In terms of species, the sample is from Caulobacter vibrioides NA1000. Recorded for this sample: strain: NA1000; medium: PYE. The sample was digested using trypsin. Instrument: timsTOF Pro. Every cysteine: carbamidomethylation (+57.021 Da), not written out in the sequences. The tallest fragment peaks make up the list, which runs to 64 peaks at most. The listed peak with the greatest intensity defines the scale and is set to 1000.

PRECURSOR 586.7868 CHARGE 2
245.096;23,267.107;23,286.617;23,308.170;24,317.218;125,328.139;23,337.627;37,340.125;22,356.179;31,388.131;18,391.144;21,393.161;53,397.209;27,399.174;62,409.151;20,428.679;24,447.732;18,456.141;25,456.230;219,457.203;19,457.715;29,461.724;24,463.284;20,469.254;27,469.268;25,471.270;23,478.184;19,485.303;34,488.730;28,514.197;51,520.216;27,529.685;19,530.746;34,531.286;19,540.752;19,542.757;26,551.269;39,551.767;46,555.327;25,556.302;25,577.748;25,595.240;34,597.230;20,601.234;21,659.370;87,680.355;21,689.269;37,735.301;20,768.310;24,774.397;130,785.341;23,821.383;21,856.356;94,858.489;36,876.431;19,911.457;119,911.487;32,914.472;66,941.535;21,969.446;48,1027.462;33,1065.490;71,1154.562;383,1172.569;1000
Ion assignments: 317.218 = y3, 340.125 = int(HDS), 393.161 = b7(2+), 399.174 = b3, 428.679 = b8(2+), 456.230 = y9(2+), 485.303 = y5, 514.197 = b4, 542.757 = y10-NH3(2+), 551.269 = y10(2+), 551.767 = y10(2+)+i, 601.234 = b5, 659.370 = y7, 774.397 = y8, 856.356 = b8, 911.457 = y9, 969.446 = b9, 1172.569 = precursor
Peptide call: AW[Trp->Kynurenin]HDSSPAIGK [0.90]
Modified residues: oxidation to kynurenine on W2; Molecular formula: C51H77N15O17; Theoretical neutral mass: 1171.5622 Da; Matched intensity: 58%; Bond coverage: 9 of 10; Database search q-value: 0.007; Source protein: Alkyl hydroperoxide reductase C (CCNA_03012, A0A0H3CDP2); Species: Caulobacter vibrioides; Stretches of unproven order: G10-K11